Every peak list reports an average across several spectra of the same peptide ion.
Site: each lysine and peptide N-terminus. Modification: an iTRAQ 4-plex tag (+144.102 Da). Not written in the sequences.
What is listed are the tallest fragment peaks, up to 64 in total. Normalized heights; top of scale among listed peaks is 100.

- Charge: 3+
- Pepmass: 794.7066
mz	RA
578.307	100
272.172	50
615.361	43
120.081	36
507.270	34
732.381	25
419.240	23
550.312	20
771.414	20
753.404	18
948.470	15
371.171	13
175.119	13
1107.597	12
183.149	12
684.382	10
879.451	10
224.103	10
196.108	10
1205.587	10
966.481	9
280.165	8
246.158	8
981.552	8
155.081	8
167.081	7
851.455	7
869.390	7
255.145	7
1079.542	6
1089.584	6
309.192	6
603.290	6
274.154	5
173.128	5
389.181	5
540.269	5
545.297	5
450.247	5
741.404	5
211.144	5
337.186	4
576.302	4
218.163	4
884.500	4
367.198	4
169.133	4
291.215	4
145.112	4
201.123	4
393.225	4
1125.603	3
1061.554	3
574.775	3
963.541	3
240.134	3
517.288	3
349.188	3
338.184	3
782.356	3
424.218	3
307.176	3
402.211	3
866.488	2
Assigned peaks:
- 175.119: y1 +R
- 272.172: y2 +P
- 419.240: y3 +F
- 615.361: y5 +PV
- 782.356: y6 +S[Phospho]
- 869.390: y7 +S
- 540.269: y9²⁺ +PL
- 246.158: b1 +T
- 393.225: b2 +F
- 450.247: b3 +G
- 507.270: b4 +G
- 578.307: b5 +A
- 732.381: b7 +PG
- 879.451: b8 +F
- 966.481: b9 +S
- 255.145: y2-NH3
- 402.211: y3-NH3
- 684.382: y6-H3PO4
- 771.414: y7-H3PO4
- 884.500: y8-H3PO4
- 981.552: y9-H3PO4
- 574.775: y10-H3PO4²⁺
- 603.290: y11-H3PO4²⁺
- 948.470: b9-H2O
- 1061.554: b10-H2O
- 218.163: a1
- 550.312: a5
- 851.455: a8
- 155.081: int(PG)
- 173.128: int(SL-CO)
- 183.149: int(PL-CO)
- 201.123: int(SL)
- 211.144: int(PL)
- 389.181: int(PGFS)
- 120.081: imm(F)
- 145.112: cleaved tag
Likeliest peptide: TFGGAPGFSLGS[Phospho]PLSS[Phospho]PVFPR (0.90) / TFGGAPGFS[Phospho]LGSPLSS[Phospho]PVFPR (0.05)
These differ only in where the modification sits.
Calculated mass: 2381.0980 Da
Matched intensity: 76%
From protein: Desmin (Des, P31001)
Position in protein: 17-37
Species: Mus musculus
Order not fixed by the main ion series: P6-G7, L10-S12, P13-L14, P17-V18

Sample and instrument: In terms of species, the sample is from Mus musculus. Fragmentation mode: HCD.